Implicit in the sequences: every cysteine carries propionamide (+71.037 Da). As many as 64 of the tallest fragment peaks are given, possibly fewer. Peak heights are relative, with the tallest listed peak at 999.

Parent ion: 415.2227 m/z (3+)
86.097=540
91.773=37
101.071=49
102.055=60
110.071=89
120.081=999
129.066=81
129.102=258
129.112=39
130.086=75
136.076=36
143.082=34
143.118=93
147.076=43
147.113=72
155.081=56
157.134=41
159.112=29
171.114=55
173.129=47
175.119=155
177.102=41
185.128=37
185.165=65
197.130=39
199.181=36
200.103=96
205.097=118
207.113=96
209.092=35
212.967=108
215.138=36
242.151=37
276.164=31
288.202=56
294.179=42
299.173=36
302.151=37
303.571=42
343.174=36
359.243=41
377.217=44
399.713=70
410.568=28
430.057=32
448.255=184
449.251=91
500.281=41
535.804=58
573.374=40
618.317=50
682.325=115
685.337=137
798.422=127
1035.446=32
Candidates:
1) FGAAVLGNHTTR	firm
Modifications: none; Calculated monoisotopic mass: 1242.6469 Da; Intensity explained: 60%; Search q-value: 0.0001; Species: Bos taurus; Measured neutral mass: 1242.646 Da; Order not fixed by the main ion series: F1-G2, G7-H9
Peak identities:
86.097=540 = imm(L/I)
91.773=37 = ?
101.071=49 = int. GA-CO
102.055=60 = ?
110.071=89 = imm(H)
120.081=999 = imm(F)
129.066=81 = int. GA
129.102=258 = ?
129.112=39 = imm(R)
130.086=75 = ?
136.076=36 = ?
143.082=34 = int. AA
143.118=93 = int. AV-CO
147.076=43 = ?
147.113=72 = ?
155.081=56 = ?
157.134=41 = ?
159.112=29 = ?
171.114=55 = int. AV
173.129=47 = ?
175.119=155 = y1
177.102=41 = a2
185.128=37 = ?
185.165=65 = ?
197.130=39 = ?
199.181=36 = ?
200.103=96 = int. GAA
205.097=118 = b2
207.113=96 = ?
209.092=35 = ?
212.967=108 = ?
215.138=36 = ?
242.151=37 = int. AAV
276.164=31 = y2
288.202=56 = ?
294.179=42 = ?
299.173=36 = int. GAAV
302.151=37 = ?
303.571=42 = ?
343.174=36 = y6++
359.243=41 = ?
377.217=44 = y3
399.713=70 = y7++
410.568=28 = ?
430.057=32 = ?
448.255=184 = ?
449.251=91 = y8++
500.281=41 = ?
535.804=58 = ?
573.374=40 = ?
618.317=50 = ?
682.325=115 = ?
685.337=137 = y6
798.422=127 = y7
1035.446=32 = ?

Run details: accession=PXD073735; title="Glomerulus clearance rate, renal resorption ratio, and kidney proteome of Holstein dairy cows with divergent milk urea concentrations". Organism(s): Bos taurus. Sample conditions: strain: German Holstein; material: kidney cortex and medulla; medium: total mixed ration, 15% crude protein. Proteolytic enzyme: trypsin. The measurements were made on Q Exactive HF.